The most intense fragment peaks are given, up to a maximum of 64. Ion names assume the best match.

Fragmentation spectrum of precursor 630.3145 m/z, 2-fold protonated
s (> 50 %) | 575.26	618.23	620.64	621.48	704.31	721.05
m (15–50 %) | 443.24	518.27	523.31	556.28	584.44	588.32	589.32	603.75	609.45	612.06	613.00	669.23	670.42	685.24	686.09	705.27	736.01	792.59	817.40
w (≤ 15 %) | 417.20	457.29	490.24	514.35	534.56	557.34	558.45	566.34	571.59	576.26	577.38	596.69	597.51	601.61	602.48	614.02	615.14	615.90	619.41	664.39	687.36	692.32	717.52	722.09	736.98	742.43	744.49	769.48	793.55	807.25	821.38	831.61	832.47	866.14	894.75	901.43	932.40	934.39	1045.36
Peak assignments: 417.20 (y3); 443.24 (b4); 518.27 (y4); 523.31 (y9(2+)); 556.28 (b5); 557.34 (b5 iso1); 575.26 (y5); 576.26 (y5 iso1); 621.48 (parent-H2O(2+)); 685.24 (b6); 704.31 (y6); 705.27 (y6 iso1); 742.43 (b7); 817.40 (y7); 932.40 (y8)
Peptide candidates:
1. VDLDIEGTQNR 0.99
Modified residues: none; Monoisotopic mass: 1258.6153 Da; Precursor mass error: -0.7 ppm; Cleavages seen: 7 of 10; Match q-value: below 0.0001; Observed mass: 1258.614 Da; Stretches of unproven order: V1-D2, Q9-R11

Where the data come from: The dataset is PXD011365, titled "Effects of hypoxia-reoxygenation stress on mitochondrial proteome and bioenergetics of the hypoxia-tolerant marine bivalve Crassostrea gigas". Source species: Magallana gigas. Recorded for this sample: material: gill mitochondria; extract: phosphoprotein-enriched mitochondrial proteins. Proteins were cut into peptides with trypsin. Low-resolution MS/MS; allow 0.5 m/z on fragment masses.